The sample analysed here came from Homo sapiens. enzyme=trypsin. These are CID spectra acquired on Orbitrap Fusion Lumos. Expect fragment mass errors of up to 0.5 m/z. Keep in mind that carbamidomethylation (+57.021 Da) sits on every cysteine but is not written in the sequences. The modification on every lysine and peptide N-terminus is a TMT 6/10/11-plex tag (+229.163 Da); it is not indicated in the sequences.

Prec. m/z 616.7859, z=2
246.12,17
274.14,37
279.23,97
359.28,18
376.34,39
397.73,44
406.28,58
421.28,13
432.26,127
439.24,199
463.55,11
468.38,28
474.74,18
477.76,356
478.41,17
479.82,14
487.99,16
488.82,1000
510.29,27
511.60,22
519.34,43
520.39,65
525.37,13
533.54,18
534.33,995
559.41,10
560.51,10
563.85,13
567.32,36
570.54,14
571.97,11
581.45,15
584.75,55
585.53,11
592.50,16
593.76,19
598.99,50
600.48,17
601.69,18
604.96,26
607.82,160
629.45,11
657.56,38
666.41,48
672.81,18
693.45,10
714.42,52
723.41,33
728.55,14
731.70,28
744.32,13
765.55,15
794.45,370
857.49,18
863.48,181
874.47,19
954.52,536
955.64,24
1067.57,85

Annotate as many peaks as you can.
279.23: y2, 439.24: y3, 510.29: y4, 567.32: y5, 714.42: y6, 519.34: b2, 666.41: b3, 723.41: b4, 794.45: b5, 954.52: b6, 1067.57: b7, 607.82: precursor-H2O²⁺, 955.64: b6 isotope

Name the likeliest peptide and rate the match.
ECFGACLF (very strong)

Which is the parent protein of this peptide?
Clathrin heavy chain 1 (CLTC, Q00610), residues 1564 to 1571.

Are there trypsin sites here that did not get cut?
The peptide contains none.

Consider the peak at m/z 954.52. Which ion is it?
m/z 954.52, ion b6, the first 6 residues (ECFGAC), charge 1+.